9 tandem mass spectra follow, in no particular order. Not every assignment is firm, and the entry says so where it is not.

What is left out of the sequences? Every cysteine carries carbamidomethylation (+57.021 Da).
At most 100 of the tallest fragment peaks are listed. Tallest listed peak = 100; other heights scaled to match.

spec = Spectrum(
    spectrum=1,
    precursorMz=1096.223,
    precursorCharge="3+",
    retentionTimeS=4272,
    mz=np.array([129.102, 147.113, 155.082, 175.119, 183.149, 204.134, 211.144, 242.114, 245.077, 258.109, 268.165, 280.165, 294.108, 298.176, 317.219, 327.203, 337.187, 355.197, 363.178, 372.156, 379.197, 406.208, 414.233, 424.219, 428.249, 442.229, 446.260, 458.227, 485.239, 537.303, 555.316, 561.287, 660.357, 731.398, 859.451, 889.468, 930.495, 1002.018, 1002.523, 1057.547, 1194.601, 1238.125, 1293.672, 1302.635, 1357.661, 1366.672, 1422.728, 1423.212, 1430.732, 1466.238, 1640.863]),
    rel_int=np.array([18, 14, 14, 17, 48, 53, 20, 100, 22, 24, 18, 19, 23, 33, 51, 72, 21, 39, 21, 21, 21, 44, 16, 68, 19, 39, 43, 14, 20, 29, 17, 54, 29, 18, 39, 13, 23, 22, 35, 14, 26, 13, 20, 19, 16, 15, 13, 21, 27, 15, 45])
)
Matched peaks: y1-H2O+ at 129.102, y1+ at 147.113, int. GP at 155.082, int. PL-CO at 183.149, y2+ at 204.134, int. PL at 211.144, b3+ at 242.114, int. DE at 245.077, int. QE at 258.109, int. GPL at 268.165, int. PLS-H2O at 280.165, int. PLS at 298.176, y3+ at 317.219, a4+ at 327.203, b4-H2O+ at 337.187, b4+ at 355.197, int. PQH at 363.178, a5+ at 414.233, b5-H2O+ at 424.219, y4-H2O+ at 428.249, b5+ at 442.229, y4+ at 446.260, int. SLQE at 458.227, b6-H2O+ at 537.303, b6+ at 555.316, y5+ at 561.287, y6+ at 660.357, y7+ at 731.398, y9+ at 859.451, y17++ at 889.468, y10+ at 930.495, y19++ at 1002.018, y19++ 13C at 1002.523, y20-NH3++ at 1057.547, y12+ at 1194.601, y13+ at 1293.672, y25-NH3++ at 1357.661, y26++ at 1422.728, y14+ at 1430.732, y27++ at 1466.238, y16+ at 1640.863
Peptide candidates: {"SGPLSLQEVDEQPQHPLHVTYAGAAVDELGK as its M+1 isotope": 0.60, "SGPLSLQEVDEQ[+0.9840]PQHPLHVTYAGAAVDELGK": 0.20, "SGPLSLQEVDEQPQ[+0.9840]HPLHVTYAGAAVDELGK": 0.10}
Measured neutral mass: 3285.647 Da (M+1 peak)

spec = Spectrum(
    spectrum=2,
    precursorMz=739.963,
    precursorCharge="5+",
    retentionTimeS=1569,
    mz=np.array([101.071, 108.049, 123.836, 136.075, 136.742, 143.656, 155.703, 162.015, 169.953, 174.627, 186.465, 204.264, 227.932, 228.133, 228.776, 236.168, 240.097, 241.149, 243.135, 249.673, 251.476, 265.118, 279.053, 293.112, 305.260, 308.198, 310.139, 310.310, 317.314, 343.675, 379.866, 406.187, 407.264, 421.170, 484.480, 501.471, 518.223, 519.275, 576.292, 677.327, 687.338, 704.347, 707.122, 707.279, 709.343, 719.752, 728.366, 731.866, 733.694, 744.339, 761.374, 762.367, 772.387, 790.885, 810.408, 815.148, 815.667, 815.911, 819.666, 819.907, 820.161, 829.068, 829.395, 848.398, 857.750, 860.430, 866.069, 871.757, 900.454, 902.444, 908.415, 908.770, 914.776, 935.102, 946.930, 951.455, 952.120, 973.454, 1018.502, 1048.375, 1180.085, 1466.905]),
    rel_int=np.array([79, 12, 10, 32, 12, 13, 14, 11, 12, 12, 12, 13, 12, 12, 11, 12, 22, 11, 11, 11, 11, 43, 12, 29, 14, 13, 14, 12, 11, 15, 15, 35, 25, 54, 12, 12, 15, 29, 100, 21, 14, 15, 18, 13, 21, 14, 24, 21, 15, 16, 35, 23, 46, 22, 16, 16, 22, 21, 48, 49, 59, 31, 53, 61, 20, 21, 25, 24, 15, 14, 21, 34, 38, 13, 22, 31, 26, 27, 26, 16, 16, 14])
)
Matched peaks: immonium Q at 101.071, immonium Y at 136.075, a2+ at 265.118, b2+ at 293.112, int. PPL at 308.198, y3+ at 406.187, int. PPLV at 407.264, b3+ at 421.170, b4+ at 518.223, y4+ at 519.275, y5+ at 576.292, y6-NH3+ at 687.338, y6+ at 704.347, b6+ at 728.366, y7-NH3+ at 744.339, y7+ at 761.374, b7-NH3+ at 810.408, y24+++ at 829.068, y24+++ 13C at 829.395, y8+ at 848.398, y25+++ at 871.757, y10+ at 1018.502
Peptide candidates: {"YEQPPLVQQQGAGSEHIDHHIQGQGLSGQGLCAR": 0.90}
Elemental formula: C156H243N51O52S; Calculated mass: 3694.7659 Da; Measured neutral mass: 3694.779 Da

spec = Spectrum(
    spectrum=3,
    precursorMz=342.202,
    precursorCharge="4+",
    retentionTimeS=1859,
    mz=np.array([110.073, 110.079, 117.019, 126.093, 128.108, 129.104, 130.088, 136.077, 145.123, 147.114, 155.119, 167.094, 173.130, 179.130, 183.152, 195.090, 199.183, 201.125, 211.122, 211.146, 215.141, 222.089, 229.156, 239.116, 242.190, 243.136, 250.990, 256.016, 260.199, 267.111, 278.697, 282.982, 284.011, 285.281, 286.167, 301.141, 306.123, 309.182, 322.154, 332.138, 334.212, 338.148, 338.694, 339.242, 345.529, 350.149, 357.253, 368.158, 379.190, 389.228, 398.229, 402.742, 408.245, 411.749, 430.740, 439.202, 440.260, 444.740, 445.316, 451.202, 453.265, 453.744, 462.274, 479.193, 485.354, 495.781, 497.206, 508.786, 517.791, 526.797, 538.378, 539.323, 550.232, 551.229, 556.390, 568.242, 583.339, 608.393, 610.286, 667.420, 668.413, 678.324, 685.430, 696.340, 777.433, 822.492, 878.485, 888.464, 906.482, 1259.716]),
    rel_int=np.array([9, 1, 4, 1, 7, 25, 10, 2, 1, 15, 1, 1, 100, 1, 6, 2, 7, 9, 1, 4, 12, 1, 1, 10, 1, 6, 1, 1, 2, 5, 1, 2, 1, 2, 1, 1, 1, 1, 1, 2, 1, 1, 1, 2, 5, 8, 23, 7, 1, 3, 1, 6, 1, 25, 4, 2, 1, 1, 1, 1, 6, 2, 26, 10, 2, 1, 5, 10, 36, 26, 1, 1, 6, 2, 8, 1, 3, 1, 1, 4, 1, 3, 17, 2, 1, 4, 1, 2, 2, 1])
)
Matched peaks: immonium H at 110.073, y1-H2O+ at 129.104, y1-NH3+ at 130.088, y1+ at 147.114, a2+ at 173.130, y3++ at 179.130, int. PL-CO at 183.152, b2+ at 201.125, int. TH-CO at 211.122, int. PL at 211.146, int. IE-CO at 215.141, int. TH at 239.116, y2-H2O+ at 242.190, int. IE at 243.136, y2+ at 260.199, int. HE at 267.111, y5++ at 278.697, y6-H2O++ at 334.212, int. HEA at 338.148, y3-H2O+ at 339.242, int. ETH-H2O at 350.149, y3+ at 357.253, int. ETH at 368.158, y10+++ at 389.228, y7-H2O++ at 402.742, y7++ at 411.749, y8-H2O++ at 453.265, y8++ at 462.274, y4+ at 485.354, int. ETHE at 497.206, y9-H2O++ at 517.791, y9++ at 526.797, y5+ at 556.390, y10++ at 583.339, y6-H2O+ at 667.420, y6+ at 685.430, y7+ at 822.492
Peptide candidates: {"SLIETHEAKPLK": 0.99}
Elemental formula: C61H104N16O19; Calculated mass: 1364.7664 Da; Measured neutral mass: 1364.779 Da

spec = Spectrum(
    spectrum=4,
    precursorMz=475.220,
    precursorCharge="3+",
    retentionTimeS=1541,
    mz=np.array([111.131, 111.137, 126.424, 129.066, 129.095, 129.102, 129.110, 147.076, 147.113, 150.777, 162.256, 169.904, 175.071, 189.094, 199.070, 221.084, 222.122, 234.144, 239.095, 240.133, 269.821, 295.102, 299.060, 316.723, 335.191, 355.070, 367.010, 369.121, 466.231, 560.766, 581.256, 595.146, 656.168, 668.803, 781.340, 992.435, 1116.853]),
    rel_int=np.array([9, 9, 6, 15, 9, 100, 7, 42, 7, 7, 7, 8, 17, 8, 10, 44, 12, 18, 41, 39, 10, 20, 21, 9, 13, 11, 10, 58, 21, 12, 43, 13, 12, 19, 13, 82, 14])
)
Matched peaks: y1-H2O+ at 129.102, a2+ at 147.076, y1+ at 147.113, b2+ at 175.071, y2+ at 234.144, y3+ at 335.191, y4+ at 466.231, y10++ at 560.766, y5+ at 581.256, y12++ at 668.803, y7+ at 781.340, y9+ at 992.435
Peptide candidates: {"SSEKPNAEDMTSK": 0.90}
Elemental formula: C56H94N16O25S; Calculated mass: 1422.6297 Da; Measured neutral mass: 1422.638 Da

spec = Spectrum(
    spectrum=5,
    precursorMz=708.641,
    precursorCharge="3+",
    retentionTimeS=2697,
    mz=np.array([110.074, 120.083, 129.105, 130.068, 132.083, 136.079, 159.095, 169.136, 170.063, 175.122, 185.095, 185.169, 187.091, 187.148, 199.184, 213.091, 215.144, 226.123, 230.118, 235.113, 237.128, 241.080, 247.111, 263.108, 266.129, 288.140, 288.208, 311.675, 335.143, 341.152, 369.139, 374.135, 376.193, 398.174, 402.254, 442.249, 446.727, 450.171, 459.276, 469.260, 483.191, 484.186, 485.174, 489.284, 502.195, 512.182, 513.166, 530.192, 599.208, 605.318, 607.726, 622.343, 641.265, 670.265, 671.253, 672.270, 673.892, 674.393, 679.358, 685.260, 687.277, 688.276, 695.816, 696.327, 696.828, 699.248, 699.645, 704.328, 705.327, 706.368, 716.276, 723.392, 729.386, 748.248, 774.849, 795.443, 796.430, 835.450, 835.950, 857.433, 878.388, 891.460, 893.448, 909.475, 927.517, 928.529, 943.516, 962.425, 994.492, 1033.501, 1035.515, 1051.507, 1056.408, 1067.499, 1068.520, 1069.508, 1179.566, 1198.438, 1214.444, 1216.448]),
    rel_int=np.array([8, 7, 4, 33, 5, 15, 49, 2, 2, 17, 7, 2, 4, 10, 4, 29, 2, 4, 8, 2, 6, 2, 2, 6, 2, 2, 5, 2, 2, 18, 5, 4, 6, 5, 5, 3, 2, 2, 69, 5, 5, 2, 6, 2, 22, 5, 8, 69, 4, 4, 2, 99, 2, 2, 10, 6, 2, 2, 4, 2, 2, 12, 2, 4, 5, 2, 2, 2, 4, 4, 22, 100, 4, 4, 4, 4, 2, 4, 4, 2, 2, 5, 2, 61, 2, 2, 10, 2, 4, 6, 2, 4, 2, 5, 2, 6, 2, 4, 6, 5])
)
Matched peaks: immonium H at 110.074, immonium Y at 136.079, immonium W at 159.095, y1+ at 175.122, y2+ at 288.208, y5++ at 311.675, int. YGN at 335.143, int. PDQ at 341.152, int. PDQG at 398.174, y3+ at 402.254, y4-NH3+ at 442.249, y7-NH3++ at 446.727, y4+ at 459.276, y5-NH3+ at 605.318, y5+ at 622.343, b4-NH3+ at 641.265, y6-NH3+ at 706.368, y6+ at 723.392, y7-H2O+ at 891.460, y7+ at 909.475, y8-H2O+ at 1051.507, y8+ at 1069.508
Peptide candidates: {"[+43.0058]-HQYWPDQGCWTYGNIR": 0.90}
Elemental formula: C95H126N28O27S; Calculated mass: 2122.9068 Da; Measured neutral mass: 2122.901 Da

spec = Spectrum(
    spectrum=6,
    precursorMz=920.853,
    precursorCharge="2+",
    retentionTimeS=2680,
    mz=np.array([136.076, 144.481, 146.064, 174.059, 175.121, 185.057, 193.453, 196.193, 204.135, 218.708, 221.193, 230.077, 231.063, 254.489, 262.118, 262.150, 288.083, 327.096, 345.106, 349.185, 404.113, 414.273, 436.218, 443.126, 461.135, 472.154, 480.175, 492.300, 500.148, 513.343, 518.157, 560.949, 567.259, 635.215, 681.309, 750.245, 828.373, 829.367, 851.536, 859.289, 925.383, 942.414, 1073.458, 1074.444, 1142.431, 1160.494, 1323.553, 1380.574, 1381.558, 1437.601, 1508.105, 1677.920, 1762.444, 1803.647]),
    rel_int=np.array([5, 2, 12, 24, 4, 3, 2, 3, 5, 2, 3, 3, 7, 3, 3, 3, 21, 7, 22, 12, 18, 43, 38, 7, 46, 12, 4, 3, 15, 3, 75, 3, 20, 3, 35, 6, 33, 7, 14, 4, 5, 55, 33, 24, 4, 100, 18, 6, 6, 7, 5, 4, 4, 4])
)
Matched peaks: immonium Y at 136.076, a1+ at 146.064, b1+ at 174.059, y1+ at 175.121, int. DGG at 230.077, int. DD at 231.063, int. NF at 262.118, y2+ at 262.150, int. DDG at 288.083, int. DDGG at 345.106, y3+ at 349.185, b3+ at 404.113, y4+ at 436.218, b4-H2O+ at 443.126, b4+ at 461.135, b5-H2O+ at 500.148, b5+ at 518.157, y5+ at 567.259, y6+ at 681.309, b7-H2O+ at 750.245, y7+ at 828.373, y8-NH3+ at 925.383, y8+ at 942.414, y9+ at 1073.458, y10+ at 1160.494, y11+ at 1323.553, y12+ at 1380.574, y13+ at 1437.601
Peptide candidates: {"[+42.0106]-MDDGGYSMNFNMSSSR": 0.99}
Elemental formula: C73H109N21O29S3; Calculated mass: 1839.6862 Da; Measured neutral mass: 1839.691 Da

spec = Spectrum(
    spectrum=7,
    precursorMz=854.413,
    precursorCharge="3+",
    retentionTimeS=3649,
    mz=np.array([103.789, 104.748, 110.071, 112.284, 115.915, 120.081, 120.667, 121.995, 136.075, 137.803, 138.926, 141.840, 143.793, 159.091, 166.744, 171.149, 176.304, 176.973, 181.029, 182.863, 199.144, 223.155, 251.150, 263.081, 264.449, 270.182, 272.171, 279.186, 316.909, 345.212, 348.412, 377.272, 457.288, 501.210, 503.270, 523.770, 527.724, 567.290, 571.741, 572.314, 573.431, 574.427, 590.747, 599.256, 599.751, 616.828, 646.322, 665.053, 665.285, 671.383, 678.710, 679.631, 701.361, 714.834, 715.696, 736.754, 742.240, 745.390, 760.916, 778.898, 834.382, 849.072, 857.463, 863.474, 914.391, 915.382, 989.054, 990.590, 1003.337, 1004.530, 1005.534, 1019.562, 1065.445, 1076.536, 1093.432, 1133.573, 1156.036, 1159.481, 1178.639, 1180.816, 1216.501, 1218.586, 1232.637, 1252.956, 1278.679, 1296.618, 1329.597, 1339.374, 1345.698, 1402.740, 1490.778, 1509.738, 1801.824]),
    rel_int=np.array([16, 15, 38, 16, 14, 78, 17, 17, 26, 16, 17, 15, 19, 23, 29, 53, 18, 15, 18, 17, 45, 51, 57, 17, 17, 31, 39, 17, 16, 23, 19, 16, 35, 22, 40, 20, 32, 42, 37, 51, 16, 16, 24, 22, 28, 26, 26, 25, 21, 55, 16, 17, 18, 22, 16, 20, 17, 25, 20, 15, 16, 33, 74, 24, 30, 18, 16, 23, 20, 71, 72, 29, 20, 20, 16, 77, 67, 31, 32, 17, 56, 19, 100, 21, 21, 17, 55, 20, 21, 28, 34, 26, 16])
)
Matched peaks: immonium H at 110.071, immonium F at 120.081, immonium W at 159.091, a2+ at 223.155, b2+ at 251.150, int. GIV at 270.182, y2+ at 272.171, y4+ at 457.288, b8++ at 501.210, b9-H2O++ at 527.724, y9++ at 567.290, y5+ at 572.314, b5+ at 599.256, b11-H2O++ at 599.751, y10++ at 616.828, y6+ at 671.383, b13++ at 714.834, y13++ at 745.390, y7+ at 857.463, b7+ at 914.391, y8+ at 1004.530, y8+ 13C at 1005.534, y9+ at 1133.573, y20++ at 1156.036, b10+ at 1159.481, b11+ at 1216.501, y10+ at 1232.637, b12+ at 1329.597, y12+ at 1402.740
Peptide candidates: {"HICTSWESASGIVEFWVDGKPR": 0.99}
Elemental formula: C115H169N31O34S; Calculated mass: 2560.2169 Da; Measured neutral mass: 2560.217 Da

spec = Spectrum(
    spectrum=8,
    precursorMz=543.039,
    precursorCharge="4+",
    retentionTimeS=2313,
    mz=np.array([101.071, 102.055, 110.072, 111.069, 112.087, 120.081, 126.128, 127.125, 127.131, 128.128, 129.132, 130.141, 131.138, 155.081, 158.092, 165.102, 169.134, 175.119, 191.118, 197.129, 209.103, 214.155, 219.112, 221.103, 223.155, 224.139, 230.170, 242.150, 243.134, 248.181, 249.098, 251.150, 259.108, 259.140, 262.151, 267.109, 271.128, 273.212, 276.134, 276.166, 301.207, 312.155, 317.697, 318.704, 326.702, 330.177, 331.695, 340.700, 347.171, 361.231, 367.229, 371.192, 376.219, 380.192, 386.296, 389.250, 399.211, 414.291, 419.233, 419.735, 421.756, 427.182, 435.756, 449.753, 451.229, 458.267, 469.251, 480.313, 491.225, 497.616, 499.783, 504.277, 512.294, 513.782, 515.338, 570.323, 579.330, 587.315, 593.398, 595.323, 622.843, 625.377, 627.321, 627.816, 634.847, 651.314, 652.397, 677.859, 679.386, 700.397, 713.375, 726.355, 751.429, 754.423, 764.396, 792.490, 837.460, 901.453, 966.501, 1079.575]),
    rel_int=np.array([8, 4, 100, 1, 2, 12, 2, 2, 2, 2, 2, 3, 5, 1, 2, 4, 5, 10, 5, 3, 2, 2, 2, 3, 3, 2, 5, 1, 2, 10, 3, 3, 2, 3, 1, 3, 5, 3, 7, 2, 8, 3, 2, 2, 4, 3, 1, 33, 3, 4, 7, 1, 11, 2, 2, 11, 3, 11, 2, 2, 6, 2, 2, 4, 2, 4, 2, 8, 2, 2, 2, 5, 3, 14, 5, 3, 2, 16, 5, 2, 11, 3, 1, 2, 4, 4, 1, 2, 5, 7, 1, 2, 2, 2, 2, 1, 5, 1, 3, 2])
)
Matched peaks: immonium Q at 101.071, immonium E at 102.055, immonium H at 110.072, immonium R-NH3 at 112.087, immonium F at 120.081, y1-NH3+ at 158.092, y1+ at 175.119, y2-NH3+ at 259.140, y2+ at 276.166, int. AFQ at 347.171, int. QLE at 371.192, int. LEH at 380.192, y3+ at 389.250, y7-CH4SO++ at 419.233, y7++ at 451.229, b12+++ at 469.251, y4+ at 504.277, y5-CH4SO+ at 587.315, y10-H2O++ at 627.321, y10-NH3++ at 627.816, y5+ at 651.314, y6-CH4SO+ at 700.397, y6+ at 764.396, y7-CH4SO+ at 837.460, y7+ at 901.453, y8-CH4SO+ at 966.501
Peptide candidates: {"TKALEHAFQLEHIM[+15.9949]DLTR": 0.90}
Elemental formula: C95H153N27O29S; Calculated mass: 2168.1048 Da; Measured neutral mass: 2168.127 Da

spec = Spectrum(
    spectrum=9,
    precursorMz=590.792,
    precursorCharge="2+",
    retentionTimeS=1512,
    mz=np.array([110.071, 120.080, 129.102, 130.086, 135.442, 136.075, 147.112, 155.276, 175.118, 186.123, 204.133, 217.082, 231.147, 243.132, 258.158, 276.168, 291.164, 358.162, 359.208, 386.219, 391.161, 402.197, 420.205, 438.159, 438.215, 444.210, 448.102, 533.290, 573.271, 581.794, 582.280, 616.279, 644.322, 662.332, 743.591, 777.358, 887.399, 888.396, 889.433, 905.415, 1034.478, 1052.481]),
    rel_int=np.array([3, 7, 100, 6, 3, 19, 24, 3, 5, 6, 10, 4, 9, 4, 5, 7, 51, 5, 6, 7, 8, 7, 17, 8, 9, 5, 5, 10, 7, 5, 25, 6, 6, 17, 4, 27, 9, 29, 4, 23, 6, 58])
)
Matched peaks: immonium F at 120.080, y1-H2O+ at 129.102, y1-NH3+ at 130.086, y1+ at 147.112, y2-H2O+ at 186.123, y2+ at 204.133, int. ES at 217.082, int. EL at 243.132, b2-H2O+ at 258.158, b2+ at 276.168, y3+ at 291.164, b3-H2O+ at 386.219, int. FQD at 391.161, y4-H2O+ at 402.197, y4+ at 420.205, y8-H2O++ at 444.210, y5+ at 533.290, p-NH3++ at 582.280, y6-H2O+ at 644.322, y6+ at 662.332, y7+ at 777.358, y8-H2O+ at 887.399, y8-NH3+ at 888.396, y8+ at 905.415, b9+ at 1034.478, y9+ at 1052.481
Peptide candidates: {"KFQDELESGK": 0.99}
Elemental formula: C51H81N13O19; Calculated mass: 1179.5772 Da; Measured neutral mass: 1179.569 Da

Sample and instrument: Sampled organism(s): Homo sapiens. The method of fragmentation was HCD.